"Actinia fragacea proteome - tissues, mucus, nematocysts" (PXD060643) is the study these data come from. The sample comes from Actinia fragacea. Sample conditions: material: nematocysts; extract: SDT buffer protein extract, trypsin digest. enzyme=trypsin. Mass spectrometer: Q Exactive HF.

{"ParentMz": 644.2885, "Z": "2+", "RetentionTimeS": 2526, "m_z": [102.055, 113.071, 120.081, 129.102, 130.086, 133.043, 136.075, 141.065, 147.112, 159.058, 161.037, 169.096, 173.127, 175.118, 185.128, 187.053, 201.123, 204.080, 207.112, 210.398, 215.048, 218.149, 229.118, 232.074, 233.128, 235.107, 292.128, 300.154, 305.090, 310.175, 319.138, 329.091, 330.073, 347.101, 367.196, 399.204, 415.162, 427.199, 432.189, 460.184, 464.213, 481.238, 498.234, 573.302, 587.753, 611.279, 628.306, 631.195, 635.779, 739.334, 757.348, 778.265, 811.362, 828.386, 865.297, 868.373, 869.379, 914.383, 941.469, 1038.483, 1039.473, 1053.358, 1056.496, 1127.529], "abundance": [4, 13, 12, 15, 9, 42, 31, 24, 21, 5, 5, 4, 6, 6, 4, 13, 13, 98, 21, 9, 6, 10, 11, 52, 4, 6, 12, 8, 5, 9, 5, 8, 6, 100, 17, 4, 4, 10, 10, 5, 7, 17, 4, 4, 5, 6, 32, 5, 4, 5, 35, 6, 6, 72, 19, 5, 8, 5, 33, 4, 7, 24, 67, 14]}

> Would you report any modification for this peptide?
Yes, it bears carbamidomethylation on C1.

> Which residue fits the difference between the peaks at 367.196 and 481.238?
A difference of 114.042 is observed; it matches asparagine (N), residue mass 114.043.

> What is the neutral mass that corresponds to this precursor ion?
1286.562 Da, found by subtracting 1.00728 from the m/z and multiplying the difference by 2.

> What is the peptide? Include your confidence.
C[+57.0215]ADLAEFNGYK (confident)

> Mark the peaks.
Imm-E 102.055; Imm-F 120.081; y1-H2O+ 129.102; y1-NH3+ 130.086; a1+ 133.043; Imm-Y 136.075; y1+ 147.112; int. LA 185.128; int. DL-CO 201.123; a2+ 204.080; int. DL 229.118; b2+ 232.074; int. ADL 300.154; y2+ 310.175; int. FNG 319.138; b3-H2O+ 329.091; b3+ 347.101; y3+ 367.196; a4+ 432.189; b4+ 460.184; y4-NH3+ 464.213; y4+ 481.238; y5-NH3+ 611.279; y5+ 628.306; y6-H2O+ 739.334; y6+ 757.348; y7-NH3+ 811.362; y7+ 828.386; y8+ 941.469; y9-H2O+ 1038.483; y9-NH3+ 1039.473; y9+ 1056.496; y10+ 1127.529

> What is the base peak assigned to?
m/z 347.101 is identified as b3+, representing the first 3 residues (CAD), charge 1+.

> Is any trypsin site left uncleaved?
None were missed.

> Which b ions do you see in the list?
b2, b3 and b4.

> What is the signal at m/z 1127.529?
The peak at m/z 1127.529 is the ion y10+, which here means the last 10 residues (ADLAEFNGYK), charge 1+.